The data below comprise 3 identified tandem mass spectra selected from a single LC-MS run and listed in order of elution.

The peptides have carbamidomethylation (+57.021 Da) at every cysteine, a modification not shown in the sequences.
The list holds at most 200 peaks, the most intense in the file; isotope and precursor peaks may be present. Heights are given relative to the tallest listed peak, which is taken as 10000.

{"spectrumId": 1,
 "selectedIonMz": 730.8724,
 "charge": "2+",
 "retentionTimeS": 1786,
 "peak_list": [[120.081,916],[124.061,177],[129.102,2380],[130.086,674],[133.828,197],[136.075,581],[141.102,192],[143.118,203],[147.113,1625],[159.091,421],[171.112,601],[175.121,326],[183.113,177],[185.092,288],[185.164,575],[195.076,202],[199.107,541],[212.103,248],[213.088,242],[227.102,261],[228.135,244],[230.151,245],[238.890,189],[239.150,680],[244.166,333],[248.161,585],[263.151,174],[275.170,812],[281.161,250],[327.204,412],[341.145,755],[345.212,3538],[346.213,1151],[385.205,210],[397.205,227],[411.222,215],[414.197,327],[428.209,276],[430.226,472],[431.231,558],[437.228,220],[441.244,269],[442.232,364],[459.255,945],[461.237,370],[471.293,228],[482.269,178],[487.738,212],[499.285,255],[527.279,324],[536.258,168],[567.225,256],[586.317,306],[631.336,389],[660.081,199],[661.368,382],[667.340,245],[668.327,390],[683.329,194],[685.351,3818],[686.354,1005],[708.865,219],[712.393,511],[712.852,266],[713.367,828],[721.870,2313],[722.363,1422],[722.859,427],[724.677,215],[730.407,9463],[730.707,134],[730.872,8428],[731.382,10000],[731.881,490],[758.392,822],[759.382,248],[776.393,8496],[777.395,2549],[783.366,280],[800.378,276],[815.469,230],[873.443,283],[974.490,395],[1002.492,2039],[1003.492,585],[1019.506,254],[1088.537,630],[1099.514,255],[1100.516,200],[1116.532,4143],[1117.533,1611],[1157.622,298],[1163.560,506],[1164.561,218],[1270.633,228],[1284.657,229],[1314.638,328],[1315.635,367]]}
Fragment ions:
- 129.102: y1-H2O
- 130.086: y1-NH3
- 136.075: immonium Y
- 147.113: y1
- 171.112: PT-CO internal
- 185.092: DP-CO internal
- 199.107: PT internal
- 212.103: NP internal
- 213.088: DP internal
- 227.102: PE internal
- 230.151: y2-H2O
- 248.161: y2
- 281.161: b2-NH3
- 327.204: y3-H2O
- 341.145: PEN internal
- 345.212: y3
- 346.213: y3 isotope
- 437.228: b7^2+
- 441.244: y4-H2O
- 442.232: y4-NH3
- 459.255: y4
- 661.368: b5
- 667.340: y6-H2O
- 668.327: y6-NH3
- 685.351: y6
- 686.354: y6 isotope
- 721.870: precursor-H2O^2+
- 730.872: precursor^2+
- 776.393: b6
- 777.395: b6 isotope
- 800.378: y7
- 873.443: b7
- 974.490: a8
- 1002.492: b8
- 1003.492: b8 isotope
- 1088.537: a9
- 1099.514: b9-NH3
- 1100.516: b9-NH3 isotope
- 1116.532: b9
- 1117.533: b9 isotope
- 1163.560: y10
- 1164.561: y10 isotope
- 1314.638: b11
- 1315.635: b11 isotope
What it could be: {"[Acetyl]-VRYSLDPENPTK": "confident"}
PTMs: acetylation on the N-terminus
Mass error: -0.3 ppm
Cleavages seen: 8 of 11
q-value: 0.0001
Source protein: Large ribosomal subunit protein uL22 (RPL17, P18621)

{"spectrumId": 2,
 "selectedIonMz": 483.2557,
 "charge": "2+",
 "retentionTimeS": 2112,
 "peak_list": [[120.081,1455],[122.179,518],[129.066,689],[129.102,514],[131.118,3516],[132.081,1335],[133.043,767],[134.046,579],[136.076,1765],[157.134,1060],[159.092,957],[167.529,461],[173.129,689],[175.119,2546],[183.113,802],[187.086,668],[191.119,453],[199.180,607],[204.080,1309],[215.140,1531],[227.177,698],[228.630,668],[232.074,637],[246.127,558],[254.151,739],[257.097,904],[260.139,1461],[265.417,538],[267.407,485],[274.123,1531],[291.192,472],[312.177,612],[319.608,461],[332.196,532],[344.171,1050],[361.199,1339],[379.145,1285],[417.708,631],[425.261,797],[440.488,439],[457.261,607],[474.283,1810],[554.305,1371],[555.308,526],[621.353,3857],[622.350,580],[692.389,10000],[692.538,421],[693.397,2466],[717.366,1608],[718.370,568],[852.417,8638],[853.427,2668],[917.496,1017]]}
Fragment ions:
- 120.081: immonium F
- 133.043: immonium C(cam)
- 159.092: immonium W
- 175.119: y1
- 204.080: CA-CO internal
- 232.074: CA internal
- 246.127: a2
- 274.123: b2
- 332.196: AFL internal
- 344.171: y2-NH3
- 361.199: y2
- 379.145: CAF internal
- 457.261: y3-NH3
- 474.283: y3
- 621.353: y4
- 692.389: y5
- 693.397: y5 isotope
- 852.417: y6
- 853.427: y6 isotope
What it could be: {"ICAFLWR": "confident"}
PTMs: only the fixed ones
Mass error: +1.6 ppm
Cleavages seen: 6 of 6
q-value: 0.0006
Source protein: Actin filament-associated protein 1-like 2 (AFAP1L2, Q8N4X5)

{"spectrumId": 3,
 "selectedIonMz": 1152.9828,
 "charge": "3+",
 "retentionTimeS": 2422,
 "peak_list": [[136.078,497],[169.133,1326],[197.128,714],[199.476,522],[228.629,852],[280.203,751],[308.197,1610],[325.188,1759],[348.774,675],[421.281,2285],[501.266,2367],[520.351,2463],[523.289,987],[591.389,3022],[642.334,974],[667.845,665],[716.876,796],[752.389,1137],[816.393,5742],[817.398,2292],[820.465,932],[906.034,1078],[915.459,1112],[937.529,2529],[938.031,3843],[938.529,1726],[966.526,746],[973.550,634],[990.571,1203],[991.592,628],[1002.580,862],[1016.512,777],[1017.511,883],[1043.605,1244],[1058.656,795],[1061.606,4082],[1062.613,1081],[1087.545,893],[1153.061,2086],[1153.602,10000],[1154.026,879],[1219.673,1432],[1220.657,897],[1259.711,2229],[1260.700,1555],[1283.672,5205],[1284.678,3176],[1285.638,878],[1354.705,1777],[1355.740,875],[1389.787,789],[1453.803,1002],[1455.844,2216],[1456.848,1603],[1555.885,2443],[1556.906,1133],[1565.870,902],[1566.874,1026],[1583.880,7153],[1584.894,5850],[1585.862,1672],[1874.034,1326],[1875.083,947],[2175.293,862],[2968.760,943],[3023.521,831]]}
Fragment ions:
- 169.133: PV-CO internal
- 197.128: PV internal
- 308.197: PPI internal
- 325.188: PVQ internal
- 421.281: PPII internal
- 501.266: y4
- 520.351: PPIIV internal
- 523.289: PTPVQ internal
- 591.389: PPIIVA internal
- 642.334: y12^2+
- 752.389: y7-CH4SO
- 816.393: y7
- 817.398: y7 isotope
- 820.465: b8
- 915.459: y8
- 937.529: y18^2+
- 938.031: y18^2+ isotope
- 938.529: y18^2+ 2nd isotope
- 973.550: b10-NH3
- 990.571: b10
- 1002.580: b20^2+
- 1016.512: y9
- 1017.511: y9 isotope
- 1043.605: b11-H2O
- 1061.606: b11
- 1062.613: b11 isotope
- 1087.545: y10
- 1219.673: y12-CH4SO
- 1259.711: b13
- 1283.672: y12
- 1284.678: y12 isotope
- 1354.705: y13
- 1455.844: b15
- 1456.848: b15 isotope
- 1555.885: a16
- 1565.870: b16-H2O
- 1566.874: y15
- 1583.880: b16
- 1584.894: b16 isotope
- 1874.034: y18
What it could be: {"EPVRAPAVAVAPTPVQPPIIVAPVATVPAM[Oxidation]PQEK": "probable"}
PTMs: oxidation on M30
Mass error: +1.5 ppm
Cleavages seen: 15 of 33
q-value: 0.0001
Source protein: Ribosome-binding protein 1 (RRBP1, Q9P2E9)

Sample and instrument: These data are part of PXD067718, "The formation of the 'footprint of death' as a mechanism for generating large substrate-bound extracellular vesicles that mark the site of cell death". The sample under study is from Homo sapiens. Protein digestion was performed with trypsin. How were the spectra acquired? On Orbitrap Eclipse, using HCD.